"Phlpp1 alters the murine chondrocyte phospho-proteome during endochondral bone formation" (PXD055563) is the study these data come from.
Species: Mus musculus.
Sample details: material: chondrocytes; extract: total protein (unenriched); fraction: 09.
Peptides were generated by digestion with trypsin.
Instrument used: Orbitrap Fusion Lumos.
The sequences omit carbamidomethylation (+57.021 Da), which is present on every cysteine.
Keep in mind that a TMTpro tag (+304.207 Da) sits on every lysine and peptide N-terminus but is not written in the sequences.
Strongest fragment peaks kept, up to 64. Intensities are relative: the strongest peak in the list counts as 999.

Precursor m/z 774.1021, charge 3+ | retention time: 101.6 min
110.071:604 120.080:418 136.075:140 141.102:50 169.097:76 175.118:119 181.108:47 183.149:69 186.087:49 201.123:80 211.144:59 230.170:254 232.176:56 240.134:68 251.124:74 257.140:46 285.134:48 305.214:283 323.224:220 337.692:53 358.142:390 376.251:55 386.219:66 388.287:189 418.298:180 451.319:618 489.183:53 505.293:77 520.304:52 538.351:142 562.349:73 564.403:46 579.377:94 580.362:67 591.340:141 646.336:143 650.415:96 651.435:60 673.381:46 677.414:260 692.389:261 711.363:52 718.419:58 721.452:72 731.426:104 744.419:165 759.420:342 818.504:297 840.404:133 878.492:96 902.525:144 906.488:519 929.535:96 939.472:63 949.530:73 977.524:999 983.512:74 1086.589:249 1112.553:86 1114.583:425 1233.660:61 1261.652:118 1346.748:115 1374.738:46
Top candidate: Q[Ammonia-loss]TELFAHFIQPAAQK
Reliability: favoured
Other candidates: none found
Annotation:
mz,ion
110.071,Imm-H
120.080,Imm-F
141.102,int PA-CO
169.097,int PA
240.134,int PAA
257.140,int HF-CO
285.134,int HF
305.214,cleaved tag
451.319,y1
562.349,y2-NH3
579.377,y2
646.336,b3
650.415,y3
721.452,y4
731.426,a4
759.420,b4
818.504,y5
878.492,a5
906.488,b5
929.535,y6-NH3
949.530,a6
977.524,b6
1086.589,a7
1114.583,b7
1233.660,a8
1261.652,b8
1346.748,a9
1374.738,b9